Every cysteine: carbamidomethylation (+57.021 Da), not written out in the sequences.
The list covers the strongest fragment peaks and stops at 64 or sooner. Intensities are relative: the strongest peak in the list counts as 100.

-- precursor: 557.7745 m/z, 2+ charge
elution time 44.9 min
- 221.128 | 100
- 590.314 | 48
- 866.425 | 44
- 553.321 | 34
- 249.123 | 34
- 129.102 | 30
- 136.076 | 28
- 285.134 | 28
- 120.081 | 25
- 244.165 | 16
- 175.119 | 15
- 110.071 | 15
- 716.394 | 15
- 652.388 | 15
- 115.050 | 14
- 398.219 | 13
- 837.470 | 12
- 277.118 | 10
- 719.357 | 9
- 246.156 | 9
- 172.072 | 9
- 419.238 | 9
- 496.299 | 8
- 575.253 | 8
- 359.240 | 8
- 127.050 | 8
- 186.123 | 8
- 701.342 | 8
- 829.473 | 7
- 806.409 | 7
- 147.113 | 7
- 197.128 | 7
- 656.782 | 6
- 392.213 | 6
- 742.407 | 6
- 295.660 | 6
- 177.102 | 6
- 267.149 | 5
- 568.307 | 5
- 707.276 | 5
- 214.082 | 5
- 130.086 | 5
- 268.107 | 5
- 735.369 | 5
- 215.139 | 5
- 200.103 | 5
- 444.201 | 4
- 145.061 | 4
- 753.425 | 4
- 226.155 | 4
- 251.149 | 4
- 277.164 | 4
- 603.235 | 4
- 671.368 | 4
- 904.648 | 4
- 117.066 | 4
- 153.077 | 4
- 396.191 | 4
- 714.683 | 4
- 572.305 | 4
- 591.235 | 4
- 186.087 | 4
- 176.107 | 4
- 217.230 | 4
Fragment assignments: 147.113 [y1 +K], 392.213 [y4 +SSA], 590.314 [y6 +PT], 295.660 [y6^2+], 719.357 [y7 +E], 866.425 [y8 +F], 249.123 [b2 +TF], 396.191 [b3 +F], 129.102 [y1-H2O], 130.086 [y1-NH3], 572.305 [y6-H2O], 701.342 [y7-H2O], 221.128 [a2], 120.081 [immonium F]
Suggested sequence: TFFEPTSSAK, 99%
Modified residues: none | Precursor mass error: +0.2 ppm | Backbone bonds with an ion: 5 of 9 | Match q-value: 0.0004 | From protein: Predicted carbohydrate kinase, contains PfkB domain (A0A0F7SMQ0) | Organism: Phaffia rhodozyma | Precursor neutral mass: 1113.534 Da | Residues whose order the peaks leave open: T1-F2, P5-T6, S7-A9

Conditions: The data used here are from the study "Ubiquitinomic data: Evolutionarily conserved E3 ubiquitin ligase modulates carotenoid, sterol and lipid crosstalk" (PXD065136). The sample was prepared from Phaffia rhodozyma. Recorded for this sample: strain: CBS 6938; material: cells; time: 12 h culture; extract: K-ε-GG ubiquitin remnant peptide enrichment. Digested with trypsin. Data were collected with HCD fragmentation on Q Exactive HF-X.